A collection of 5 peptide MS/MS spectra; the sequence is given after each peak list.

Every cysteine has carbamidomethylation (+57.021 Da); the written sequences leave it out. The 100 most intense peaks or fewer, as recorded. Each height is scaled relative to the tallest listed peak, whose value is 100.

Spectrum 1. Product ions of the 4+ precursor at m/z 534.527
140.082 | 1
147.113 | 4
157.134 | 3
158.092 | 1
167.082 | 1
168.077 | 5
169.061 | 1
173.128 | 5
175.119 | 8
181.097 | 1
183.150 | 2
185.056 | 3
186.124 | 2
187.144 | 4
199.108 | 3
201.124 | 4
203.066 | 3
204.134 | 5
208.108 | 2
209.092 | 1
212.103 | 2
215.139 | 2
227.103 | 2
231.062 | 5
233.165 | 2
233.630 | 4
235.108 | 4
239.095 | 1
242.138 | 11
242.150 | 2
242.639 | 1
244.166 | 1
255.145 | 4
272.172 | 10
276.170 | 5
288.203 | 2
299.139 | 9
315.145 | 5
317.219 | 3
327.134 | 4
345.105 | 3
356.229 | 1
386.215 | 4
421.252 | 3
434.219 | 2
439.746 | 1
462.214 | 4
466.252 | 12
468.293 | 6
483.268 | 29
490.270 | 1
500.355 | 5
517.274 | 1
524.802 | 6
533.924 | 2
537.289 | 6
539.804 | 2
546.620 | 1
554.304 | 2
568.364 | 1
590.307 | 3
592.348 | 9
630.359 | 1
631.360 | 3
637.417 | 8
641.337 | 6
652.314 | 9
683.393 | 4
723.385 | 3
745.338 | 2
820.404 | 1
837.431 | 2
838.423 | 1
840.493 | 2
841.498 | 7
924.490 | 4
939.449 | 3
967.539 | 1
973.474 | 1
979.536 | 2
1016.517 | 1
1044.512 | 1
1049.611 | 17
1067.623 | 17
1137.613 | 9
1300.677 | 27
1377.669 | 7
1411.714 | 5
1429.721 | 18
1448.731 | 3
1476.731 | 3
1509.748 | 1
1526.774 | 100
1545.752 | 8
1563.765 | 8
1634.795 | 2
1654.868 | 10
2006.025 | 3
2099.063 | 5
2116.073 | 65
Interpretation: QGFFKPEYGRPSVSAPNPR at M+1 - very likely, 90%
Residues whose order the peaks leave open: G2-F4, G9-R10, P11-V13
Peak assignments: 1526.77 y14, 483.27 y4, 1300.68 y12, 1429.72 y13, 242.14 y4++, 272.17 y2, 1654.87 y15, 1137.61 y11, 1563.77 b14-NH3, 175.12 y1, 1377.67 b12-NH3, 641.34 y6, 315.15 b3-H2O, 168.08 b2-H2O, 1411.71 y13-H2O, 276.17 internal FK, 462.21 b4-H2O, 255.15 y2-NH3, 386.22 y3, 924.49 y9, 590.31 b5-H2O, 1476.73 b13-NH3, 723.39 y7-NH3, 199.11 internal PE-CO, 2006.03 y18, 554.30 y5, 227.10 internal PE, 1634.80 b15-NH3, 212.10 internal PN, 209.09 internal PE-H2O, 242.64 y4++ isotope, 169.06 b2-NH3, 158.09 a2, 1509.75 y14-NH3

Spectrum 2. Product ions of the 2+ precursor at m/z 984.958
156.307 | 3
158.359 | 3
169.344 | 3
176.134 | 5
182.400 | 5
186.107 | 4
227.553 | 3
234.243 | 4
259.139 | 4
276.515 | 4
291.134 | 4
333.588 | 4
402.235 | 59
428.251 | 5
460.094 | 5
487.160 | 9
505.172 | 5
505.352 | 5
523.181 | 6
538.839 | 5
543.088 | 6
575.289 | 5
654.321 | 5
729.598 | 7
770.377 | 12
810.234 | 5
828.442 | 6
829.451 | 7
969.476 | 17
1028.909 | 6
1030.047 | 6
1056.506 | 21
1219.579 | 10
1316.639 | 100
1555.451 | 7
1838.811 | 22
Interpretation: LGGLDYMYSAQGNGGGPPSK - very likely, 90%
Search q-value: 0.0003 | Protein's organism: Mus musculus | Residues whose order the peaks leave open: L1-M7, A10-Q11, G12-G16, P17-K20
Peak assignments: 1838.81 y19-NH3, 1056.51 y12, 969.48 y11, 770.38 y9, 1219.58 y13, 428.25 y4

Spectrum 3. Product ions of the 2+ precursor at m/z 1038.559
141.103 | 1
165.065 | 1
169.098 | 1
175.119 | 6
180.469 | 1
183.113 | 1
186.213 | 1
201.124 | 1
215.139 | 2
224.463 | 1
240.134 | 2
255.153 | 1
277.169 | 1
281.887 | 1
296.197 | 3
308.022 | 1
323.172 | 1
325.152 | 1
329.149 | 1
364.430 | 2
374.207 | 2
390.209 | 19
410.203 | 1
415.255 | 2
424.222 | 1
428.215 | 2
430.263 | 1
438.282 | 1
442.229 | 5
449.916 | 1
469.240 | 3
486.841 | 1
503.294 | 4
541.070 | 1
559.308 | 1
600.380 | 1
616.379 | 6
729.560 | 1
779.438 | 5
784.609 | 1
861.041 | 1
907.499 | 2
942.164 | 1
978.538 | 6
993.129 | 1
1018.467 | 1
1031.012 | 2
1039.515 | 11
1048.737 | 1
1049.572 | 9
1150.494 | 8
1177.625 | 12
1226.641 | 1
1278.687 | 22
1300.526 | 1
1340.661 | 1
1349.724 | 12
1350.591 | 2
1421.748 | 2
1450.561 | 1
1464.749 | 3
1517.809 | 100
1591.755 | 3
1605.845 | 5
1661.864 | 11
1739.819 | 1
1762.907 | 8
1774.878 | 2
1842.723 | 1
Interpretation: VTITGSPAATQAAQYLISQR - near certain, 99%
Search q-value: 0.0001 | Protein's organism: Mus musculus | Residues whose order the peaks leave open: V1-T2, G5-S6, P7-A8, S18-Q19
Peak assignments: 1517.81 y14, 1278.69 y11, 390.21 y3, 1349.72 y12, 1177.63 y10, 1661.86 y16, 1049.57 y9, 1762.91 y17, 978.54 y8, 616.38 y5, 175.12 y1, 779.44 y6, 503.29 y4, 296.20 b3-H2O, 469.24 internal PAATQ, 907.50 y7, 240.13 internal PAA, 215.14 internal TI, 415.26 b4, 201.12 b2, 169.10 internal PA, 559.31 b6, 183.11 b2-H2O, 141.10 internal PA-CO

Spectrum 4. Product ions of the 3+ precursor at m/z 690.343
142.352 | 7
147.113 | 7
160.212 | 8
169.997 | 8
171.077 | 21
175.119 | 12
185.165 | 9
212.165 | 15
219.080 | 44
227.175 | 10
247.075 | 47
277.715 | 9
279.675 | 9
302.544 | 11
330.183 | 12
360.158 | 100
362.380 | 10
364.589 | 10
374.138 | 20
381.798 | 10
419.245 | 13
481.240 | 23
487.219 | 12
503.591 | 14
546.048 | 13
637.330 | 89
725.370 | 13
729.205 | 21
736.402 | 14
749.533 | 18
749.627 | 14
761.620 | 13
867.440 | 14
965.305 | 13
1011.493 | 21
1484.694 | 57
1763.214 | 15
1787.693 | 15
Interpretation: DMIILPEM[Oxidation]VGSMVGVYNGK - very likely, 90%
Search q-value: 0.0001 | Protein's organism: Mus musculus | Residues whose order the peaks leave open: D1-M2, I4-V9, G10-S11, G14-V15, Y16-G18
Peak assignments: 360.16 b3, 637.33 y6, 247.08 b2, 219.08 a2, 481.24 y4, 1011.49 y10, 374.14 internal PEM[Oxidation], 867.44 y8, 736.40 y7, 487.22 internal LPEM[Oxidation], 227.18 internal II, 147.11 y1

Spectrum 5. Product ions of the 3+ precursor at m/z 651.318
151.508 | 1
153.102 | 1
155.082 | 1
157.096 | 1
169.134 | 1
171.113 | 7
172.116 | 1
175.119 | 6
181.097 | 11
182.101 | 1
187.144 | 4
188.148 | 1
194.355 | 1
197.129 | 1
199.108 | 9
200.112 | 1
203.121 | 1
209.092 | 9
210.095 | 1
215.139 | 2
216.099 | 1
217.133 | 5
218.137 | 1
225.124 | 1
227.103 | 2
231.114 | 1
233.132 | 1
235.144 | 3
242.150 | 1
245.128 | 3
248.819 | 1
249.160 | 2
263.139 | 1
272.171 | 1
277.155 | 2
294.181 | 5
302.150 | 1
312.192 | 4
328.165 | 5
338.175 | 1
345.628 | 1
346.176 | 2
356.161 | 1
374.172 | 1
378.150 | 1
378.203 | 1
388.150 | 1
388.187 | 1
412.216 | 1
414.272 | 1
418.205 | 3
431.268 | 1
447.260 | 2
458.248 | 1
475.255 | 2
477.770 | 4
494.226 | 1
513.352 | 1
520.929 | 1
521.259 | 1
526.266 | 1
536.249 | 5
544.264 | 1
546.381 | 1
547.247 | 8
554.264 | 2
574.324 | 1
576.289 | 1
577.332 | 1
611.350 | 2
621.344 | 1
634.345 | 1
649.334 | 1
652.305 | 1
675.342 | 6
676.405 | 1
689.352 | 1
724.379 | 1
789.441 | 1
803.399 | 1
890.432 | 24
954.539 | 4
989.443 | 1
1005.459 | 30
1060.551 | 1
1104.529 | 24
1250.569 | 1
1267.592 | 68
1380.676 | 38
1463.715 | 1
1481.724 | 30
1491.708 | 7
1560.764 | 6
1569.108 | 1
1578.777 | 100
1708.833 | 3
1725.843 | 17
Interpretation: EPFPTIYVDSQKENER - near certain, 99%
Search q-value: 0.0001 | Protein's organism: Mus musculus | Residues whose order the peaks leave open: E1-P2, N14-E15
Peak assignments: 1578.78 y13, 1267.59 y10, 1380.68 y11, 1005.46 y8, 1481.72 y12, 1104.53 y9, 890.43 y7, 1725.84 y14, 199.11 a2, 209.09 b2-H2O, 547.25 y4, 1560.76 y13-H2O, 675.34 y5, 175.12 y1, 217.13 internal PF-CO, 294.18 internal PTI-H2O, 187.14 internal TI-CO, 312.19 internal PTI, 418.21 y3, 1708.83 y14-NH3, 245.13 internal PF, 235.14 internal YV-CO, 346.18 a3, 277.16 internal IY, 475.26 internal PTIY, 215.14 internal TI, 554.26 b5-H2O, 249.16 internal IY-CO, 227.10 b2, 1250.57 y10-NH3, 1463.72 y12-H2O, 263.14 internal YV, 803.40 y6, 574.32 internal PTIYV, 378.20 internal TIY, 338.18 y5++, 689.35 internal PTIYVD, 494.23 y8-H2O++, 197.13 internal TI-H2O, 374.17 b3, 218.14 internal PF-CO isotope, 210.10 b2-H2O isotope, 356.16 b3-H2O, 200.11 a2 isotope, 216.10 internal SQ, 188.15 internal TI-CO isotope

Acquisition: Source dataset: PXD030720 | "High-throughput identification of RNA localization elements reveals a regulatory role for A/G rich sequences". Organism(s): Mus musculus. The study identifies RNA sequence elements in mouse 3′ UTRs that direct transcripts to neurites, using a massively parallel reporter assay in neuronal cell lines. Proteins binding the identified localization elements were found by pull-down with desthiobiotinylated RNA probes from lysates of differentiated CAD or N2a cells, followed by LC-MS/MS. The proteins underwent trypsin digestion. Acquired on Q Exactive HF. Fragment peaks have been charge-reduced to 1+ wherever their charge could be determined.